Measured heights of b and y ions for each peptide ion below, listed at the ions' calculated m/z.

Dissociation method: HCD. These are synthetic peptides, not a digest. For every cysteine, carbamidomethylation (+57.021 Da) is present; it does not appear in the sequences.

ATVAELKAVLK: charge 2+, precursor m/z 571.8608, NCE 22
147.113 [31%] "y1", 173.092 [20%] "b2", 260.197 [23%] "y2", 272.160 [14%] "b3", 343.198 [16%] "b4",
359.265 [6%] "y3", 400.766 [2%] "y7^2", 430.302 [18%] "y4", 436.284 [30%] "y8^2", 442.266 [2%] "b9^2",
472.240 [13%] "b5", 485.818 [100%] "y9^2", 536.342 [27%] "y10^2", 558.397 [18%] "y5", 585.324 [14%] "b6",
671.481 [27%] "y6", 713.419 [5%] "b7", 784.456 [7%] "b8", 800.524 [34%] "y7", 871.561 [61%] "y8",
883.525 [23%] "b9", 970.630 [21%] "y9", 996.609 [26%] "b10"

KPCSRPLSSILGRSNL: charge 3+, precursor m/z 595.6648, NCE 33
132.102 [4%] "y1", 226.155 [3%] "b2", 246.145 [1%] "y2", 315.163 [1%] "b5^2", 507.263 [2%] "b9^2",
546.299 [10%] "y5", 563.805 [2%] "b10^2", 620.348 [2%] "b11^2", 659.383 [9%] "y6", 700.404 [7%] "y13^2",
770.425 [2%] "b14^2", 780.420 [23%] "y14^2", 828.946 [100%] "y15^2", 859.500 [2%] "y8", 946.532 [2%] "y9",
1156.668 [2%] "y11"

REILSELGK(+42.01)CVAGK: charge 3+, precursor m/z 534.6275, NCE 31
147.113 [6%] "y1", 204.134 [19%] "y2", 275.171 [20%] "y3", 286.151 [1%] "b2", 352.692 [5%] "y6^2",
374.240 [8%] "y4", 381.202 [6%] "y7^2", 399.235 [10%] "b3", 437.744 [14%] "y8^2", 512.319 [24%] "b4",
534.270 [35%] "y5", 534.806 [2%] "b9^2", 599.351 [14%] "b5", 704.376 [16%] "y6", 728.394 [100%] "b6",
761.397 [80%] "y7", 841.478 [10%] "b7", 874.482 [16%] "y8", 898.499 [5%] "b8", 1068.605 [4%] "b9",
1228.635 [2%] "b10"

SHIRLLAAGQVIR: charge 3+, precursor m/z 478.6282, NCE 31
175.119 [19%] "y1", 225.098 [41%] "b2", 247.645 [15%] "b4^2", 258.169 [1%] "y4^2", 288.203 [11%] "y2",
304.187 [21%] "b5^2", 322.198 [2%] "y6^2", 338.182 [4%] "b3", 360.729 [31%] "b6^2", 387.271 [20%] "y3",
396.248 [34%] "b7^2", 431.767 [12%] "b8^2", 460.277 [5%] "b9^2", 494.283 [6%] "b4", 515.330 [12%] "y4",
524.307 [6%] "b10^2", 548.851 [17%] "y10^2", 572.352 [47%] "y5", 605.393 [100%] "y11^2", 607.367 [13%] "b5",
643.389 [37%] "y6", 673.923 [4%] "y12^2", 714.426 [30%] "y7", 720.452 [10%] "b6", 791.489 [14%] "b7",
827.510 [4%] "y8", 862.526 [4%] "b8", 919.547 [4%] "b9", 940.594 [3%] "y9", 1047.606 [2%] "b10"

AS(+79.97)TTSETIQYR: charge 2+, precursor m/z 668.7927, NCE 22
175.119 [23%] "y1", 239.043 [10%] "b2", 338.182 [43%] "y2", 441.138 [6%] "b4", 466.241 [70%] "y3",
499.251 [5%] "y8^2", 549.775 [7%] "y9^2", 579.325 [49%] "y4", 633.274 [4%] "y10^2", 657.213 [6%] "b6",
680.373 [87%] "y5", 809.415 [58%] "y6", 896.447 [100%] "y7", 997.495 [50%] "y8", 1098.543 [15%] "y9"

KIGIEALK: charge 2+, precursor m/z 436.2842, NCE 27
147.113 [18%] "y1", 242.186 [7%] "b2", 260.197 [7%] "y2", 331.234 [10%] "y3", 412.292 [1%] "b4",
460.277 [7%] "y4", 541.334 [3%] "b5", 573.361 [3%] "y5", 612.372 [10%] "b6", 630.382 [100%] "y6",
725.456 [11%] "b7", 743.466 [64%] "y7"

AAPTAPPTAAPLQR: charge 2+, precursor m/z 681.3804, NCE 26
240.134 [1%] "b3", 341.182 [6%] "b4", 412.219 [21%] "b5", 427.248 [2%] "y8^2", 475.775 [84%] "y9^2",
509.272 [3%] "b6", 511.293 [5%] "y10^2", 513.314 [5%] "y4", 584.352 [3%] "y5", 610.343 [55%] "y12^2",
645.862 [1%] "y13^2", 655.389 [2%] "y6", 853.489 [10%] "y8", 950.542 [100%] "y9", 1021.579 [6%] "y10",
1122.627 [3%] "y11", 1219.679 [1%] "y12"

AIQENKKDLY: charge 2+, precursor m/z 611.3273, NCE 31
182.081 [77%] "y1", 185.128 [100%] "b2", 295.165 [34%] "y2", 313.187 [40%] "b3", 464.248 [31%] "b8^2",
519.267 [92%] "y8^2", 520.790 [49%] "b9^2", 538.287 [52%] "y4", 575.809 [42%] "y9^2", 666.382 [26%] "y5",
780.425 [66%] "y6", 812.462 [15%] "b7", 909.468 [98%] "y7", 927.489 [57%] "b8", 1037.526 [97%] "y8",
1040.573 [15%] "b9"

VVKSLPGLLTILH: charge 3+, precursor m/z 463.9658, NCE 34
156.077 [100%] "y1", 199.144 [7%] "b2", 242.150 [1%] "y4^2", 269.161 [55%] "y2", 327.239 [2%] "b3",
341.218 [1%] "b7^2", 382.245 [16%] "y3", 414.271 [4%] "b4", 432.271 [4%] "y8^2", 483.293 [47%] "y4",
527.355 [8%] "b5", 596.377 [24%] "y5", 681.429 [13%] "b7", 709.461 [2%] "y6", 766.482 [5%] "y7",
794.513 [7%] "b8", 863.535 [3%] "y8"

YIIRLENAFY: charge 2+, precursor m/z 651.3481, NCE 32
182.081 [37%] "y1", 277.155 [9%] "b2", 329.150 [26%] "y2", 394.737 [1%] "b6^2", 451.758 [11%] "b7^2",
487.277 [5%] "b8^2", 546.340 [6%] "b4", 659.424 [2%] "b5", 788.466 [17%] "b6", 902.509 [36%] "b7",
912.457 [4%] "y7", 973.547 [100%] "b8", 1025.542 [17%] "y8", 1120.615 [30%] "b9", 1138.625 [2%] "y9"

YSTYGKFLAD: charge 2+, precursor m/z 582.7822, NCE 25
134.045 [29%] "y1", 205.082 [47%] "y2", 251.103 [60%] "b2", 318.166 [3%] "y3", 352.150 [10%] "b3",
407.211 [16%] "y7^2", 424.203 [1%] "b7^2", 457.735 [24%] "y8^2", 465.234 [4%] "y4", 480.745 [4%] "b8^2",
501.251 [2%] "y9^2", 515.214 [3%] "b4", 516.263 [9%] "b9^2", 572.235 [2%] "b5", 593.329 [8%] "y5",
650.351 [100%] "y6", 700.330 [5%] "b6", 813.414 [79%] "y7", 847.398 [14%] "b7", 914.462 [93%] "y8",
960.483 [41%] "b8", 1001.494 [41%] "y9", 1031.520 [13%] "b9"

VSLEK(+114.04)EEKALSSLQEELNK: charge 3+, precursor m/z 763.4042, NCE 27
147.113 [7%] "y1", 187.108 [25%] "b2", 261.156 [20%] "y2", 300.192 [3%] "b3", 374.240 [13%] "y3",
380.695 [3%] "y6^2", 429.234 [11%] "b4", 437.237 [6%] "y7^2", 503.282 [14%] "y4", 524.269 [6%] "y9^2",
529.280 [10%] "b8^2", 564.798 [37%] "b9^2", 580.812 [3%] "y10^2", 616.330 [2%] "y11^2", 621.340 [28%] "b10^2",
632.325 [27%] "y5", 664.856 [15%] "b11^2", 671.372 [10%] "b5", 680.378 [7%] "y12^2", 708.372 [8%] "b12^2",
744.899 [7%] "y13^2", 760.384 [52%] "y6", 764.914 [9%] "b13^2", 800.415 [12%] "b6", 809.420 [12%] "y14^2",
828.944 [5%] "b14^2", 873.468 [24%] "y7", 893.465 [5%] "b15^2", 929.457 [11%] "b7", 930.489 [39%] "y15^2",
957.986 [8%] "b16^2", 960.500 [42%] "y8", 995.010 [40%] "y16^2", 1014.528 [3%] "b17^2", 1047.532 [100%] "y9",
1051.552 [42%] "y17^2", 1057.552 [5%] "b8", 1071.550 [3%] "b18^2", 1095.068 [47%] "y18^2", 1128.589 [15%] "b9",
1160.616 [22%] "y10", 1231.653 [15%] "y11", 1241.674 [10%] "b10", 1328.706 [2%] "b11", 1359.748 [3%] "y12",
1415.738 [2%] "b12", 1488.790 [1%] "y13", 1528.822 [2%] "b13"